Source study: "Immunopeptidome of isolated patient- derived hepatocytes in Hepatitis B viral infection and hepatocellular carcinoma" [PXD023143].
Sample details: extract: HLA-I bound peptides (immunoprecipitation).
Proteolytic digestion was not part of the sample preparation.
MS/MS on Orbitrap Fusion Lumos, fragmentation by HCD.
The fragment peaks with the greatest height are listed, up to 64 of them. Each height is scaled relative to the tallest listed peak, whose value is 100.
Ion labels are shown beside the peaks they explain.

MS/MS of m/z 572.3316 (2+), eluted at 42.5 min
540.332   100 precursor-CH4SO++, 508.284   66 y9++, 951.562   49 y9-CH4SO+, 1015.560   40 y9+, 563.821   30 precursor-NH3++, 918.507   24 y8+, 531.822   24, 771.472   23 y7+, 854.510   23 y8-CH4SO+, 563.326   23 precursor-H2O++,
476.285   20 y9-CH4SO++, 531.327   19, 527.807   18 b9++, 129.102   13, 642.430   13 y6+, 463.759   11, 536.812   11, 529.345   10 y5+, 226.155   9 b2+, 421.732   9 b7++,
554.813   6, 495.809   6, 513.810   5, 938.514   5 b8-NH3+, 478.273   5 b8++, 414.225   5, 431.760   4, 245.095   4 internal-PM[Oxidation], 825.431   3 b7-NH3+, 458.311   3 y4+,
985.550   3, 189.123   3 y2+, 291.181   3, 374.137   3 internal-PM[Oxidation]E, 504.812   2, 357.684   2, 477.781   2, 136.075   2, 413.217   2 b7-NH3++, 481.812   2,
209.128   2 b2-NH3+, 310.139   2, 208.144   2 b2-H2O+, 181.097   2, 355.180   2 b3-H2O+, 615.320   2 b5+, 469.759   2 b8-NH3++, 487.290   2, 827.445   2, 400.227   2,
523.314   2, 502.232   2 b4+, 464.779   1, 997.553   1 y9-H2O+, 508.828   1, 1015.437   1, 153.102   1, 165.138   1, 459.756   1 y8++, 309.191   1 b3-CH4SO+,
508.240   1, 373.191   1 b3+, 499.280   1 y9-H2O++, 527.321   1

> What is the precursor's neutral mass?
1142.649 Da, from (m/z − 1.00728) × 2.

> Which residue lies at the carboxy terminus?
Alanine, A.

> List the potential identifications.
KPM[Oxidation]EIARIVA - 99%

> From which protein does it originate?
Signal transducer and activator of transcription 3 (STAT3, P40763), residues 97 to 106.

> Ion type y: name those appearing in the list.
y2, y4, y5, y6, y7, y8 and y9.